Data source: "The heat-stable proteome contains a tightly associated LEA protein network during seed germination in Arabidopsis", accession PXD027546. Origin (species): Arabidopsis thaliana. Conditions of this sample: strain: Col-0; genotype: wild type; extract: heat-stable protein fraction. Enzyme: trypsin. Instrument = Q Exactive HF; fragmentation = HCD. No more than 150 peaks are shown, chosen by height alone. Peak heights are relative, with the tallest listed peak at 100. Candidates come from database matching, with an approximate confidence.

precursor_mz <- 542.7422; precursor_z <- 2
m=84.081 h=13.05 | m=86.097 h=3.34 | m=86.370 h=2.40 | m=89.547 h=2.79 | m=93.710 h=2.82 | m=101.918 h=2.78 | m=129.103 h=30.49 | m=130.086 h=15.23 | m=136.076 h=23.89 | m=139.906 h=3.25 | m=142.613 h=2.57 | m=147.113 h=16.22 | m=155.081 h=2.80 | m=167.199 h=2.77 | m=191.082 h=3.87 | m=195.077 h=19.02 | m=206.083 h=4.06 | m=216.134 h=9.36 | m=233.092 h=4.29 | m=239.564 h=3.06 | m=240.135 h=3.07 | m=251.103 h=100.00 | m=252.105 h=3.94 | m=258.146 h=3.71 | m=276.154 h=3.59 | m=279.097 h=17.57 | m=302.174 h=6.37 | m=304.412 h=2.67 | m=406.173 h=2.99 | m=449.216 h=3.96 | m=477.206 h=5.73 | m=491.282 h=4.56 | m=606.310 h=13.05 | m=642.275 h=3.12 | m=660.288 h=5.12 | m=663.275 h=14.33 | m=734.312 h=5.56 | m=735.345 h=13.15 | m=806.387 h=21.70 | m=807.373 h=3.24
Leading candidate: DYAEDSKEK
Reliability: 0.99
PTMs: none; Formula: C45H69N11O20; Monoisotopic mass: 1083.4720 Da; Precursor mass error: -2.0 ppm; Share of listed intensity explained: 71%; Cleavages seen: 6 of 8; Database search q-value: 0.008
Peak identities: 147.113 (y1+), 276.154 (y2+), 491.282 (y4+), 606.310 (y5+), 735.345 (y6+), 806.387 (y7+), 279.097 (b2+), 129.103 (y1-H2O+), 130.086 (y1-NH3+), 258.146 (y2-H2O+), 251.103 (a2+), 216.134 (int SK), 84.081 (Imm-K-NH3), 136.076 (Imm-Y), 252.105 (a2+ iso1)